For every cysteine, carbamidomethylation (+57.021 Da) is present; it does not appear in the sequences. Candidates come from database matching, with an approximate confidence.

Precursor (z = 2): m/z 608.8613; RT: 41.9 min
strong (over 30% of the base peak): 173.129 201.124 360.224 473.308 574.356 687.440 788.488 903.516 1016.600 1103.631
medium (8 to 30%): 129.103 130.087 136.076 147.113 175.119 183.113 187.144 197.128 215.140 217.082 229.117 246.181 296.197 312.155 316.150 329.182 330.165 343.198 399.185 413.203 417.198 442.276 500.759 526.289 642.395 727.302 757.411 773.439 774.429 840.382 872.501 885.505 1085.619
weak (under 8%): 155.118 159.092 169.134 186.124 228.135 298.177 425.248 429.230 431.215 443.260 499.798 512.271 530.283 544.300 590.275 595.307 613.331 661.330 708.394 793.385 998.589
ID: ISLN(+0.98)TLTLNVK
Confidence in the match: 99%
Modifications: deamidation on N4
Formula: C54H97N13O18
Mass error: +0.5 ppm
Bond coverage: 10 of 10
Species: Homo sapiens
Explained peaks: 129.103 = y1-H2O+ | 130.087 = y1-NH3+ | 147.113 = y1+ | 173.129 = a2+ | 183.113 = b2-H2O+ | 187.144 = internal TL-CO | 197.128 = internal TL-H2O | 201.124 = b2+ | 215.140 = internal TL | 217.082 = internal N(+0.98)T | 228.135 = internal LN | 229.117 = internal LN(+0.98) | 246.181 = y2+ | 296.197 = b3-H2O+ | 312.155 = internal LN(+0.98)T-H2O | 316.150 = internal SLN(+0.98) | 329.182 = internal TLN | 330.165 = internal LN(+0.98)T | 343.198 = y3-NH3+ | 360.224 = y3+ | 417.198 = internal SLN(+0.98)T | 429.230 = b4+ | 431.215 = internal N(+0.98)TLT | 443.260 = y8-H2O++ | 473.308 = y4+ | 499.798 = y9-H2O++ | 512.271 = b5-H2O+ | 530.283 = b5+ | 574.356 = y5+ | 687.440 = y6+ | 788.488 = y7+ | 885.505 = y8-H2O+ | 903.516 = y8+ | 998.589 = y9-H2O+ | 1016.600 = y9+ | 1085.619 = y10-H2O+ | 1103.631 = y10+

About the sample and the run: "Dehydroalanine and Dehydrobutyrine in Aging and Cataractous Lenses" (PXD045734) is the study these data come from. Source species: Homo sapiens. Conditions of this sample: material: lens fiber cells; extract: urea-insoluble fraction. Protease for the digest: trypsin. Acquisition: HCD on Q Exactive.